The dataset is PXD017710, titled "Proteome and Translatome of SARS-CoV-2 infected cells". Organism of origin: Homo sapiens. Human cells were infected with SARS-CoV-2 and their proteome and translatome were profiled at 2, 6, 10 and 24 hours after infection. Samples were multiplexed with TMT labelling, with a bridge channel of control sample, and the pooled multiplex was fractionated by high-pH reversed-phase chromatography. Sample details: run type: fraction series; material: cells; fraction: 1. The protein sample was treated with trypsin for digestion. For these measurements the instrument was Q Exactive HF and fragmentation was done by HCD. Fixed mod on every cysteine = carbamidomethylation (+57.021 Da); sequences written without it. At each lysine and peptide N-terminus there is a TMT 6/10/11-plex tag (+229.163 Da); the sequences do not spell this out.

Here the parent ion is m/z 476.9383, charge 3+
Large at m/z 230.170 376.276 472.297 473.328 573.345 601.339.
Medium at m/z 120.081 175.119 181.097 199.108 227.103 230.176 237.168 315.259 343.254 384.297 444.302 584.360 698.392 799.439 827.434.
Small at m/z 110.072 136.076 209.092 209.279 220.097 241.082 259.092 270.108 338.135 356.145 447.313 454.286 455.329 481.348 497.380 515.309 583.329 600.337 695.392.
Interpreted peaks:
  473.328 y2+
  601.339 b3+
  376.276 y1+
  230.170 whole tag
  472.297 b2+
  573.345 a3+
  237.168 y2++
  343.254 b1+
  827.434 b5+
  799.439 a5+
  227.103 internal EP
  315.259 a1+
  444.302 a2+
  199.108 internal EP-CO
  698.392 b4+
  584.360 y3-H2O+
  583.329 b3-H2O+
  241.082 internal EE-H2O
  209.092 internal EP-H2O
  454.286 b2-H2O+
  259.092 internal EE
  338.135 internal EEP-H2O
  356.145 internal EEP
ID: LEEPEEPK
Match probability: 99%
Modifications: only the fixed ones
Formula: C58[13C]8H107N11[15N]2O21
Calculated monoisotopic mass: 1427.7914 Da
Precursor error: +1.2 ppm
Share of listed intensity explained: 84%
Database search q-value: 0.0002
Protein match: Eukaryotic translation initiation factor 3 subunit J (EIF3J, O75822)
Residues: 99-106
Observed mass: 1427.793 Da
Residues the ladder does not order: none